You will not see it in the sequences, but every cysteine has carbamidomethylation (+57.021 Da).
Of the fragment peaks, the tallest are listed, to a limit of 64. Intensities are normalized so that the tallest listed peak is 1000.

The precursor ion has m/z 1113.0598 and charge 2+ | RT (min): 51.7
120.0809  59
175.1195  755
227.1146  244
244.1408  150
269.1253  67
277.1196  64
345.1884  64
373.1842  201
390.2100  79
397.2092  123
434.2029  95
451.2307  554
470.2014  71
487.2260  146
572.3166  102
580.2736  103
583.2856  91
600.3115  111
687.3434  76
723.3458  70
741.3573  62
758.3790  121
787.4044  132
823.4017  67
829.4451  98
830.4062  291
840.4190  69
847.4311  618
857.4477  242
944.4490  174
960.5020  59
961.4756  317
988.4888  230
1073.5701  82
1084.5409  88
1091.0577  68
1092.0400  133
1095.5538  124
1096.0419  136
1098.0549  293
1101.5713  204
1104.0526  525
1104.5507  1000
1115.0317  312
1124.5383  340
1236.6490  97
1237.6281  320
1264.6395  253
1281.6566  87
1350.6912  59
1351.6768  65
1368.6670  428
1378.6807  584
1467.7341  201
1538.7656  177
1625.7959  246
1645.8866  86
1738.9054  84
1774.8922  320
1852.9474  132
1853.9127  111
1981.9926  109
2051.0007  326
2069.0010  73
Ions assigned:
  175.1195 y1
  451.2307 y3
  580.2736 y4
  847.4311 y7
  961.4756 y8
  1124.5383 y9
  1237.6281 y10
  1368.6670 y11
  1467.7341 y12
  1538.7656 y13
  1625.7959 y14
  1852.9474 y16
  1981.9926 y17
  244.1408 b2
  373.1842 b3
  487.2260 b4
  600.3115 b5
  687.3434 b6
  758.3790 b7
  857.4477 b8
  988.4888 b9
  1101.5713 b10
  1264.6395 b11
  1378.6807 b12
  1774.8922 b16
  2051.0007 b18
  434.2029 y3-17
  830.4062 y7-17
  944.4490 y8-17
  227.1146 b2-17
  470.2014 b4-17
  583.2856 b5-17
  741.3573 b7-17
  840.4190 b8-17
  1084.5409 b10-17
  345.1884 a3
  572.3166 a5
  1236.6490 a11
  1350.6912 a12
  1104.0526 p-18^2
  1104.5507 p-17^2
  269.1253 int NPG
  277.1196 int EF
  397.2092 int PGLE
  120.0809 imm F
Putative peptide: SRENLSAVMLYNPGLEFER - 0.99
Molecular formula: C97H153N27O31S
Monoisotopic mass: 2224.0947 Da
Neutral mass: 2224.105 Da
Stretches of unproven order: S1-R2, P13-L15, F17-E18

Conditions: Sampled organism(s): Homo sapiens. Protein digestion was performed with trypsin. Fragmentation mode: HCD.